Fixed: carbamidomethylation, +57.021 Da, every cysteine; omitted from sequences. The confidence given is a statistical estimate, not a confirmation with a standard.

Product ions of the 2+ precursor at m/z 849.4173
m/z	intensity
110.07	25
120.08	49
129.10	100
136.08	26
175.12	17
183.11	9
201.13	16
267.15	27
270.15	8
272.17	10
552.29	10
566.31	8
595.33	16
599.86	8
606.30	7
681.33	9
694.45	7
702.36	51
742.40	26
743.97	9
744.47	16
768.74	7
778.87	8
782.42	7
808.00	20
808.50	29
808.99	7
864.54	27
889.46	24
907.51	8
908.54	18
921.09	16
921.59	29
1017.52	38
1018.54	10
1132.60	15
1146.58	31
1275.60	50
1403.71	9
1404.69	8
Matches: {"FFKEEQFFSSVFR": "90%"}
Modifications: none
Formula: C83H112N18O21
Precursor error: -2.9 ppm
Matched intensity: 44%
Protein match: tRNA wybutosine-synthesizing protein 5 (TYW5, A2RUC4)
Position in protein: 137-149
Species: Homo sapiens
Measured neutral mass: 1696.820 Da
Ion assignments: 175.12 = y1+, 595.33 = y5+, 742.40 = y6+, 889.46 = y7+, 1017.52 = y8+, 1146.58 = y9+, 1275.60 = y10+, 1403.71 = y11+, 702.36 = y11++, 552.29 = b4+, 681.33 = b5+, 267.15 = a2+, 120.08 = F immonium

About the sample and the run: Organism(s): Homo sapiens. Frag. method: HCD.